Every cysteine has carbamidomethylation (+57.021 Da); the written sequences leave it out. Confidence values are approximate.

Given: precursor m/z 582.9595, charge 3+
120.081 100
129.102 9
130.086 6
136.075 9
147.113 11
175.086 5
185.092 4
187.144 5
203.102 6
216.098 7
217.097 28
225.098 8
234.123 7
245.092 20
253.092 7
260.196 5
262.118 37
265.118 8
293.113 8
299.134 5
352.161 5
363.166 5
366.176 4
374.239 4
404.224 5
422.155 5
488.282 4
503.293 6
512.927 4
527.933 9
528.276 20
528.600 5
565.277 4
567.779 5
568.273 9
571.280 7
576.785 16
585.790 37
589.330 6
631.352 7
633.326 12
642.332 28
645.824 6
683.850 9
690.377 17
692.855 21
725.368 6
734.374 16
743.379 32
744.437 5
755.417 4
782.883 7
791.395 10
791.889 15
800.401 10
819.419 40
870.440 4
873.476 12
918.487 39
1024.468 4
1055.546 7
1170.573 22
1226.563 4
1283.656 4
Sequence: FNTTIN(+0.98)HVETTNNIK
Match confidence: 99%
Alternatives: -
Modified residues: deamidation on N6; Formula: C75H119N21O27; Precursor error: -1.0 ppm; Explained intensity: 75%; Cleavages seen: 14 of 14
What each peak is: 120.08 is imm. F; 129.10 is y1-H2O; 130.09 is y1-NH3; 147.11 is y1; 185.09 is internal TT-H2O; 203.10 is internal TT; 216.10 is internal NT; 225.10 is internal N(+0.98)H-CO; 234.12 is a2; 245.09 is b2-NH3; 253.09 is internal N(+0.98)H; 260.20 is y2; 262.12 is b2; 352.16 is internal N(+0.98)HV; 363.17 is b3; 366.18 is internal IN(+0.98)H; 374.24 is y3; 488.28 is y4; 528.28 is y9(2+); 576.79 is y10-H2O(2+); 585.79 is y10(2+); 589.33 is y5; 633.33 is y11-H2O(2+); 642.33 is y11(2+); 683.85 is y12-H2O(2+); 690.38 is y6; 692.86 is y12(2+); 734.37 is y13-H2O(2+); 743.38 is y13(2+); 791.40 is y14-H2O(2+); 800.40 is y14(2+); 819.42 is y7; 918.49 is y8; 1055.55 is y9; 1170.57 is y10; 1283.66 is y11

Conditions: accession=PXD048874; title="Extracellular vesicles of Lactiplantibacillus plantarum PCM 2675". Conditions of this sample: organism: Lactiplantibacillus plantarum; strain: PCM 2675; material: extracellular vesicles; medium: MRS agar. The peptides come from proteins digested with trypsin. Instrument used: Q Exactive HF.